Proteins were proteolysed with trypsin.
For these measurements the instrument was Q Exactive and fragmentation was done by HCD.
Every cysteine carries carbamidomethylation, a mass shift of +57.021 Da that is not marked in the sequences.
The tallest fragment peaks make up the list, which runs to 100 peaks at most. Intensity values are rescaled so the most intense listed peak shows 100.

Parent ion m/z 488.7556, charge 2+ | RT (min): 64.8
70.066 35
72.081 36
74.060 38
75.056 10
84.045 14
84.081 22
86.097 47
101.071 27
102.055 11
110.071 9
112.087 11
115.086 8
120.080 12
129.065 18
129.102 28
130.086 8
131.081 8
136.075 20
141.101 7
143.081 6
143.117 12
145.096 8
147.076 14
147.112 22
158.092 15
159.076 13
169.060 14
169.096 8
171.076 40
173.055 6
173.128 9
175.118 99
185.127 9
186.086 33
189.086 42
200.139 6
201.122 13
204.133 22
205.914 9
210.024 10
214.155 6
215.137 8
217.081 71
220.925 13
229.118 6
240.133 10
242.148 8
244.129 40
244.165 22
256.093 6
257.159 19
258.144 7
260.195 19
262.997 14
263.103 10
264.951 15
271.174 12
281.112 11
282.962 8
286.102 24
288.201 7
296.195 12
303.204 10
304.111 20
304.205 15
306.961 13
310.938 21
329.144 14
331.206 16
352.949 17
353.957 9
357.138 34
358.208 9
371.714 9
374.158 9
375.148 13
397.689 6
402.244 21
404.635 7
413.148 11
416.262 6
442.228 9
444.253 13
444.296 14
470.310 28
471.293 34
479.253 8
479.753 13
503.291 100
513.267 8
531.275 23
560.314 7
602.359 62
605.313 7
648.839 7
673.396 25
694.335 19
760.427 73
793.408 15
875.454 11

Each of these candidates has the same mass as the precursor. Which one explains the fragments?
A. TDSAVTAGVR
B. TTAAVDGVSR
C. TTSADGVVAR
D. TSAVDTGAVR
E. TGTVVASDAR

It's A: TDSAVTAGVR. A count of matched b and y ions gives 11 for A, 3 for B, 3 for C, 5 for D and 3 for E.

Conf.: confident
Peak annotations: 72.08 is Imm-V, 74.06 is a1, 112.09 is Imm-R-17, 158.09 is y1-17, 175.12 is y1, 189.09 is a2, 217.08 is b2, 240.13 is int(SAV-18), 257.16 is y2-17, 258.14 is int(SAV), 286.10 is b3-18, 304.11 is b3, 331.21 is y3, 357.14 is b4-18, 371.71 is y8-18^2, 375.15 is b4, 402.24 is y4, 479.75 is precursor-18^2, 503.29 is y5, 602.36 is y6, 673.40 is y7, 760.43 is y8, 875.45 is y9